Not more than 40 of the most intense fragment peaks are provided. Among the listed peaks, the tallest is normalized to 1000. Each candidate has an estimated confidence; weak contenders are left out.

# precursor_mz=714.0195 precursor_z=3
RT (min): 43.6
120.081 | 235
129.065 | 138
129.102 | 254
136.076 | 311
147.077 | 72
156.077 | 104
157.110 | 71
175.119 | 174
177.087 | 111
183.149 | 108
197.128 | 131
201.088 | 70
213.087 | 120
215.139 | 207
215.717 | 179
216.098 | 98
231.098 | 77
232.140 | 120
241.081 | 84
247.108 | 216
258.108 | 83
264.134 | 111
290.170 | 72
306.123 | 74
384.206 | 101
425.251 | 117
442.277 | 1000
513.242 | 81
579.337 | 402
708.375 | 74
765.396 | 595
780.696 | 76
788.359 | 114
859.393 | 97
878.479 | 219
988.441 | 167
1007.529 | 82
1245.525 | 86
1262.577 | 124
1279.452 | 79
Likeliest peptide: QYEDRIAEQEIGEHPLGR
Confidence in the match: highly likely
Not ruled out: none in contention
Modifications: none | Formula: C91H142N28O32 | Theoretical neutral mass: 2139.0345 Da | Precursor mass error: +1.0 ppm | Bond coverage: 8 of 17 | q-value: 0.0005
Ion assignments: imm Y 136.08; y1-H2O 157.11; y1 175.12; int(AE) 201.09; y2 232.14; int(EQ) 258.11; a2 264.13; y5^2 290.17; y4-NH3 425.25; y4 442.28; y5 579.34; y6 708.38; y7 765.40; b6-NH3 788.36; b7-NH3 859.39; y8 878.48; b8-NH3 988.44; y9 1007.53; b10-NH3 1245.53; b10 1262.58

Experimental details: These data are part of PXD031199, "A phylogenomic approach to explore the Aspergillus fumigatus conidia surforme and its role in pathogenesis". Sample conditions: material: conidial surface peptides (trypsin shaving); medium: potato dextrose agar. Cleaved with trypsin. The peptides were measured on Q Exactive HF.